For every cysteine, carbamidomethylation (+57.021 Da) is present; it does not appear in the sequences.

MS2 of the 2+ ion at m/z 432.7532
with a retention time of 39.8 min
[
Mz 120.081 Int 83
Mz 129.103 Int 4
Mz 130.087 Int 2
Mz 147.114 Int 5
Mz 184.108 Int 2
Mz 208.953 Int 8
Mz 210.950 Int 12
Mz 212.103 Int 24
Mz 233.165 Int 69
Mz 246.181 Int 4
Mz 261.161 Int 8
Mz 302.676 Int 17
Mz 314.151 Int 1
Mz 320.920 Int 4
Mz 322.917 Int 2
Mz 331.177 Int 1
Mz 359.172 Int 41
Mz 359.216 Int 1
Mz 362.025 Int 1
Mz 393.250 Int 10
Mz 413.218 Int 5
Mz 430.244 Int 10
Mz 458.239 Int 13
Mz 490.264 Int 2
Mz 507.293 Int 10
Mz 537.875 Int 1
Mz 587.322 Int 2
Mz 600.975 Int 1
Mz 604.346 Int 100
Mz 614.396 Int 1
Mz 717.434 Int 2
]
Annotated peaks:
147.114 y1 +K
246.181 y2 +V
393.250 y3 +F
507.293 y4 +N
604.346 y5 +P
302.676 y5^2+
717.434 y6 +L
359.216 y6^2+
261.161 b2 +FL
129.103 y1-18
130.087 y1-17
490.264 y4-17
587.322 y5-17
233.165 a2
184.108 internal PN-28
212.103 internal PN
359.172 internal PNF
458.239 internal PNFV
120.081 imm. F
Candidate: FLPNFVK
ID confidence: near certain
Alternatives: n/a
Formula: C44H65N9O9
Calculated mass: 863.4905 Da
Explained intensity: 89%
Taxon: Homo sapiens

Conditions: Derived from Homo sapiens. MS/MS fragmentation: HCD.